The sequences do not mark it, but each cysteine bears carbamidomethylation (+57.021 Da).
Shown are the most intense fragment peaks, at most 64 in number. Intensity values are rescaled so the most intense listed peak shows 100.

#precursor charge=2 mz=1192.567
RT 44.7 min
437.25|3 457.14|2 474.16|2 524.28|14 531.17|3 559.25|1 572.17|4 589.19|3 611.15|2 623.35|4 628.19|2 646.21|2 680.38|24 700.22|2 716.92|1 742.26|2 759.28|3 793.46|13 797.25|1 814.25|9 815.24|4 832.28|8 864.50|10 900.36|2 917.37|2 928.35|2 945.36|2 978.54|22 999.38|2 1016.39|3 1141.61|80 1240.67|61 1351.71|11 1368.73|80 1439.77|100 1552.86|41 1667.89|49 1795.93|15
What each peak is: 437.25 y(3) | 524.28 y(4) | 623.35 y(5) | 680.38 y(6) | 793.46 y(7) | 864.50 y(8) | 978.54 y(9) | 1141.61 y(10) | 1240.67 y(11) | 1368.73 y(12) | 1439.77 y(13) | 1552.86 y(14) | 1667.89 y(15) | 1795.93 y(16) | 474.16 b(4) | 589.19 b(5) | 832.28 b(7) | 945.36 b(8) | 1016.39 b(9) | 1351.71 y(12)-NH3 | 700.22 b(6)-NH3 | 815.24 b(7)-NH3 | 928.35 b(8)-NH3 | 999.38 b(9)-NH3 | 917.37 a(8)
Proposed peptides:
1. WDGDDQDLAQVYNALGVSYVR (0.99)
Modifications: none
Calculated mass: 2383.1081 Da
Neutral mass: 2383.119 Da

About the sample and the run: Derived from Arabidopsis thaliana. The peptides result from digestion with trypsin. The peptides were measured on Q Exactive.